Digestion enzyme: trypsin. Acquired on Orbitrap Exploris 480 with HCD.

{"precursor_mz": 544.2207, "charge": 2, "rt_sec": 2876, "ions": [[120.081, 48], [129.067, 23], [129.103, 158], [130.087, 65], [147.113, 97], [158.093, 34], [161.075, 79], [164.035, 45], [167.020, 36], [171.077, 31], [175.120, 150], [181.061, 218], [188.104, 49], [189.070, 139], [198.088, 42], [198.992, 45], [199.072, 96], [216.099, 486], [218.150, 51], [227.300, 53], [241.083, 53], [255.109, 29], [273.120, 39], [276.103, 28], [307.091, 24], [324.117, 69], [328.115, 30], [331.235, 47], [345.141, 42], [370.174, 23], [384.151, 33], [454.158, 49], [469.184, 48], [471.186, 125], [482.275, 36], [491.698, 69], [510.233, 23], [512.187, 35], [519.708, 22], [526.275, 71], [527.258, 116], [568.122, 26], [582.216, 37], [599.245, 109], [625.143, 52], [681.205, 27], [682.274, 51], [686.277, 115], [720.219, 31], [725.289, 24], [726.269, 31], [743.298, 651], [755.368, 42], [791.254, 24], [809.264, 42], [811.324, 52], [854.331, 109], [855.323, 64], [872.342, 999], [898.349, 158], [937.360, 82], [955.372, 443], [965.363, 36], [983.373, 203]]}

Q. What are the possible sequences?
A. SQEGSQFC[Methylthio]R (99%)

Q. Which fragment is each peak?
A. 120.081 -> imm. F | 158.093 -> y1-NH3 | 175.120 -> y1 | 188.104 -> a2 | 198.088 -> b2-H2O | 199.072 -> b2-NH3 | 216.099 -> b2 | 255.109 -> internal GSQ-H2O | 273.120 -> internal GSQ | 307.091 -> y2-NH3 | 324.117 -> y2 | 328.115 -> b3-NH3 | 345.141 -> b3 | 384.151 -> b4-H2O | 454.158 -> y3-NH3 | 471.186 -> y3 | 491.698 -> y8-H2O 2+ | 582.216 -> y4-NH3 | 599.245 -> y4 | 686.277 -> y5 | 725.289 -> y6-H2O | 726.269 -> y6-NH3 | 743.298 -> y6 | 854.331 -> y7-H2O | 855.323 -> y7-NH3 | 872.342 -> y7 | 983.373 -> y8-NH3